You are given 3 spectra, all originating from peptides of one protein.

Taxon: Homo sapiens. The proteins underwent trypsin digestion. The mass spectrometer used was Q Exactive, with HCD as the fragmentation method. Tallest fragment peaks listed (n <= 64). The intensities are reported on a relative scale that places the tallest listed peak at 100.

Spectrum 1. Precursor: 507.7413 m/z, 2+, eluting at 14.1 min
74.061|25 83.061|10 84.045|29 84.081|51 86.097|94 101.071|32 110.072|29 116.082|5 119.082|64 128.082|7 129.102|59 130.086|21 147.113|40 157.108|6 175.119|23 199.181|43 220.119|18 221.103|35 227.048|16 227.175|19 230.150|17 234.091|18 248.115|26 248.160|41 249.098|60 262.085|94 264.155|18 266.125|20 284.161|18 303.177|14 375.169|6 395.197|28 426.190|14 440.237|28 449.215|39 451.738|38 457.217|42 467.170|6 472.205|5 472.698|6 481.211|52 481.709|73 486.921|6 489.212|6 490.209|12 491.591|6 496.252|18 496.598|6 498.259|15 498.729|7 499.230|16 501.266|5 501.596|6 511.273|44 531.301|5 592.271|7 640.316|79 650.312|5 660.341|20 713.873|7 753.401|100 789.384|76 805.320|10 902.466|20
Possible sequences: {"TC(cam)IEAHQR": "99%"}
Peak assignments: 753.401 [y6]; 262.085 [b2]; 86.097 [imm. L/I]; 640.316 [y5]; 511.273 [y4]; 457.217 [y7^2]; 101.071 [imm. Q]; 110.072 [imm. H]; 84.045 [imm. E-H2O]; 440.237 [y3]; 74.061 [a1]; 175.119 [y1]; 234.091 [a2]; 499.230 [prec-NH3^2]; 303.177 [y2]; 157.108 [y1-H2O]; 375.169 [b3]

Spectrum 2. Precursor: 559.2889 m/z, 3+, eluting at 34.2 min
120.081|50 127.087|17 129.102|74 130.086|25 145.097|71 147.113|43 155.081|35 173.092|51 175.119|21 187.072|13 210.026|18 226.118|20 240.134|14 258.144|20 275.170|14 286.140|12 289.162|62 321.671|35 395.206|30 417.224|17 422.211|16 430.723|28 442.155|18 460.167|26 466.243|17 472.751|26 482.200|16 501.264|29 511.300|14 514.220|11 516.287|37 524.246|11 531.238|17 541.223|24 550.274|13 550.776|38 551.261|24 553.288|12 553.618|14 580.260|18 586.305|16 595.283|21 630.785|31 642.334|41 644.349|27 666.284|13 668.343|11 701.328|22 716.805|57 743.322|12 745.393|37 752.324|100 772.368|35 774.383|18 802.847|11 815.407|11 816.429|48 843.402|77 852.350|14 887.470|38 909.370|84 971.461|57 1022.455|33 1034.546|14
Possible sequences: {"KNYVHFAATQVQNR": "90%"}
Peak assignments: 289.162 [y2]; 120.081 [imm. F]; 816.429 [y7]; 642.334 [b5]; 887.470 [y8]; 745.393 [y6]; 516.287 [y4]; 772.368 [b6-NH3]; 321.671 [b5^2]; 395.206 [b6^2]; 430.723 [b7^2]; 644.349 [y5]; 175.119 [y1]; 226.118 [b2-NH3]; 774.383 [y13^2]; 417.224 [y3]; 466.243 [b8^2]; 422.211 [b7-NH3^2]; 586.305 [y10^2]; 553.618 [prec-NH3^3]; 1034.546 [y9]; 553.288 [prec-H2O^3]

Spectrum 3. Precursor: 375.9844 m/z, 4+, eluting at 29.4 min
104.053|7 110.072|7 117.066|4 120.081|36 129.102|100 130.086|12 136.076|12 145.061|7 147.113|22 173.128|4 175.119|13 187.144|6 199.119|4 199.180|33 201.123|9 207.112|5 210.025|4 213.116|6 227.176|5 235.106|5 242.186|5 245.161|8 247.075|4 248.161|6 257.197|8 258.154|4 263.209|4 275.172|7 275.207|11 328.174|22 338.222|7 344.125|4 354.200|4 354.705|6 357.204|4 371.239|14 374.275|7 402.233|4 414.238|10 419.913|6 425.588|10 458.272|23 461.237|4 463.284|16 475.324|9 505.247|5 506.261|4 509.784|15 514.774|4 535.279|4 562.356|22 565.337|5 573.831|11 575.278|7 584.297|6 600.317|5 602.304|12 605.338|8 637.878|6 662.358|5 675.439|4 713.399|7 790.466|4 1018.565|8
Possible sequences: {"IIKKPMDLSTVKK": "99%"}
Peak assignments: 129.102 [y1-H2O]; 199.180 [a2]; 147.113 [y1]; 562.356 [y5]; 463.284 [y12^3]; 509.784 [y9^2]; 130.086 [y1-NH3]; 573.831 [y10^2]; 275.207 [y2]; 425.588 [y11^3]; 475.324 [y4]; 257.197 [y2-H2O]; 1018.565 [y9]; 104.053 [imm. M]; 374.275 [y3]; 338.222 [y6^2]; 637.878 [y11^2]; 227.176 [b2]; 242.186 [b4^2]; 675.439 [y6]; 790.466 [y7]; 344.125 [int. PMD]

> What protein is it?
E3 ubiquitin-protein ligase TRIM33 (TRIM33, Q9UPN9).

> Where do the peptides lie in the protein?
TCIEAHQR (240-247), KNYVHFAATQVQNR (334-347), IIKKPMDLSTVKK (996-1008).

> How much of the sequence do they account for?
Of 1127 residues, they cover 35 (3%).